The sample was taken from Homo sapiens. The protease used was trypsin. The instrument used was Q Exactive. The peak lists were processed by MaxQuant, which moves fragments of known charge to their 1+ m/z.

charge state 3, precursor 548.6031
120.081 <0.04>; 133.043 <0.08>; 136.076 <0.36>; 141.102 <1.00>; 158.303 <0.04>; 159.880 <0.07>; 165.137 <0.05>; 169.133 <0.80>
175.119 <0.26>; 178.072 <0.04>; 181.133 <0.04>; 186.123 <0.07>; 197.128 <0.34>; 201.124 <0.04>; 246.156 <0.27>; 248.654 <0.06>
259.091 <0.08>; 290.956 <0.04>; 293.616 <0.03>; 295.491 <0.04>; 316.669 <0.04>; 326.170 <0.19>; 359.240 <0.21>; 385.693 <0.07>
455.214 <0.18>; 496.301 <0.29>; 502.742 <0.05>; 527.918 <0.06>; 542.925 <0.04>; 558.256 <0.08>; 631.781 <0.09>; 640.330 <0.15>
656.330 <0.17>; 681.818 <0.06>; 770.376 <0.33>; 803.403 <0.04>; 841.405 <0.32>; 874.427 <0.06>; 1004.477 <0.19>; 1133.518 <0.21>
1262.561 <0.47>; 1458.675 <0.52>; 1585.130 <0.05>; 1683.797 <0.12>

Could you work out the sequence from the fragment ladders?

Given a precursor m/z of 548.6031 and a charge of 3+, the neutral mass equals 1642.787 Da.

y ions, from the C-terminus, starting at water plus a proton (19.018):
y1 175.119: +156.101 = R
y2 246.156: +71.037 = A
y3 359.240: +113.084 = L/I
y4 496.301: +137.061 = H
y5 656.330: +160.029 = C(+57.02)
y6 770.376: +114.046 = N
y7 841.405: +71.029 = A
y8 1004.477: +163.072 = Y
y9 1133.518: +129.041 = E
y10 1262.561: +129.043 = E
y12 1458.675: +196.114 = a gap, perhaps P + V
Remaining mass between the last y ion and MH+: 185.12 = K with the terminal +57.02

Reading the b ions from the N-terminus, with a proton (1.007) as the start:
b1 186.123: +185.116 = K with the terminal +57.02
b 640.330: +454.207 = unidentified residues
b 803.403: +163.073 = Y
b 874.427: +71.024 = A

Partial sequence: (+57.02)-K<196.114>EEYANC(+57.02)HLAR. Leu and Ile weigh the same, so both are written L.

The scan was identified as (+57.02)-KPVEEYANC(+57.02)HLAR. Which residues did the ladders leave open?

- PV: calculated 196.121, observed 196.114
Peptide mass: 1642.789 Da (calculated).

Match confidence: 0.85
Runners-up: K(+57.02)PVEEYANC(+57.02)HLAR, probability 0.05
Assigned peaks under the best match: 175.119 = y1 +R, 246.156 = y2 +A, 359.240 = y3 +L, 496.301 = y4 +H, 248.654 = y4++, 656.330 = y5 +C(+57.02), 770.376 = y6 +N, 385.693 = y6++, 841.405 = y7 +A, 1004.477 = y8 +Y, 502.742 = y8++, 1133.518 = y9 +E, 1262.561 = y10 +E, 631.781 = y10++, 1458.675 = y12 +PV, 186.123 = b1 +(+57.02)-K, 640.330 = b5, 803.403 = b6 +Y, 874.427 = b7 +A, 558.256 = y9-H2O++, 542.925 = parent-NH3+++, 169.133 = internal-PV-CO, 197.128 = internal-PV, 259.091 = internal-EE, 326.170 = internal-PVE, 455.214 = internal-PVEE, 133.043 = Imm-C(cam), 136.076 = Imm-Y